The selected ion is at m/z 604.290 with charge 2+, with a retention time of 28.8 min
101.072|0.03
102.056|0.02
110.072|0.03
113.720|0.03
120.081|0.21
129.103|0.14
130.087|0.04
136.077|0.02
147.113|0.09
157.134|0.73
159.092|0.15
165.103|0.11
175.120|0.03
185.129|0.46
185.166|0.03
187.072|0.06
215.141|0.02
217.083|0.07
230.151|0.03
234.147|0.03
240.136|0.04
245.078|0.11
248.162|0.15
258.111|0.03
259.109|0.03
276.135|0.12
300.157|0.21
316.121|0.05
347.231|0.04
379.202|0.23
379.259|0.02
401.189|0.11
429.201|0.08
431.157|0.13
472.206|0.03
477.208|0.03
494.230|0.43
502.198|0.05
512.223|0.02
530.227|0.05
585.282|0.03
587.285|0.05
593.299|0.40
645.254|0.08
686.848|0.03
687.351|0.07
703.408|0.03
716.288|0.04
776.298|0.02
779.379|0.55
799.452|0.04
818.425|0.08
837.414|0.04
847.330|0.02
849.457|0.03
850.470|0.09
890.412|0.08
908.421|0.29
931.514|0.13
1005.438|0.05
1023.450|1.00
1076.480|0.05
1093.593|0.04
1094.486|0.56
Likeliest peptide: LADEWVDMTK
Confidence: very strong
Alternative assignments: nothing close
Modifications: none
Chemical formula: C53H82N12O18S
Backbone bonds with an ion: 9 of 9
Protein match: Methyl coenzyme M reductase, component A2 (atwA, Q6LZK7)
Species: Methanococcus maripaludis
Residues whose order the peaks leave open: none
Identified fragments:
  147.113 y1
  248.162 y2
  379.202 y3
  494.230 y4
  593.299 y5
  779.379 y6
  908.421 y7
  1023.450 y8
  512.223 y8++
  1094.486 y9
  185.129 b2
  300.157 b3
  429.201 b4
  129.103 y1-H2O
  130.087 y1-NH3
  230.151 y2-H2O
  477.208 y4-NH3
  890.412 y7-H2O
  1005.438 y8-H2O
  1076.480 y9-H2O
  157.134 a2
  187.072 int AD
  217.083 int DE-CO
  245.078 int DE
  431.157 int DEW
  502.198 int ADEW
  530.227 int DEWV
  102.056 immonium E
  159.092 immonium W

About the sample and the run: Organisms in this study: Nitratidesulfovibrio vulgaris str. Hildenborough and Methanococcus maripaludis S2. Conditions of this sample: material: whole cells; medium: CCMA medium, anaerobic, 37 °C; time: stationary phase. The proteins were cleaved with trypsin. MS2 spectra: HCD, acquired on Orbitrap Exploris 480.